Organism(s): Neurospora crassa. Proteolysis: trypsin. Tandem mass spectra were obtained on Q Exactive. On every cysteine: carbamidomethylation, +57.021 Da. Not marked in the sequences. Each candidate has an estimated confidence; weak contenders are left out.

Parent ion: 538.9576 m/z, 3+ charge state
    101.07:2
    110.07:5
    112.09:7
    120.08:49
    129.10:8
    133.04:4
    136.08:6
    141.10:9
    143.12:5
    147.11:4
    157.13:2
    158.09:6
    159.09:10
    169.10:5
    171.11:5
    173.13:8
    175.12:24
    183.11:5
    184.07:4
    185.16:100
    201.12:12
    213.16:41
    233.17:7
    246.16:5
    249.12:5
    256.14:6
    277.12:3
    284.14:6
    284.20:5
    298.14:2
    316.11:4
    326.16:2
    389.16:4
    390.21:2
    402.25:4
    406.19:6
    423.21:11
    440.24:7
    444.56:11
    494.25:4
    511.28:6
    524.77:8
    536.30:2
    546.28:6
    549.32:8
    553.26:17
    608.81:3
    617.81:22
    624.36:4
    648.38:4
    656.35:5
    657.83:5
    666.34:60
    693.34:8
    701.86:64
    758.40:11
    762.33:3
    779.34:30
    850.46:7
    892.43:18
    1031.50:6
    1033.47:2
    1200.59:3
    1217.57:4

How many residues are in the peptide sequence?
The peptide is 13 residues long.

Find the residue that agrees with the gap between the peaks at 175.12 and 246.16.
A difference of 71.04 is observed; it matches alanine (A), residue mass 71.04.

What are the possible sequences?
VIAPWRLPEFCAR
Est. probability: 99%

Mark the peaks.
112.09: R-NH3 immonium
120.08: F immonium
133.04: C(cam) immonium
141.10: internal AP-CO
158.09: y1-NH3
159.09: W immonium
169.10: internal AP
175.12: y1
185.16: a2
213.16: b2
246.16: y2
249.12: internal EF-CO
256.14: internal PW-CO
277.12: internal EF
284.14: internal PW
284.20: b3
389.16: y3-NH3
406.19: y3
440.24: internal PWR
444.56: y10 3+
511.28: internal APWR
524.77: y8 2+
549.32: b5-H2O
553.26: y4
608.81: y9-H2O 2+
617.81: y9 2+
657.83: y10-NH3 2+
666.34: y10 2+
693.34: y11-NH3 2+
701.86: y11 2+
758.40: y12 2+
762.33: y6-NH3
779.34: y6
892.43: y7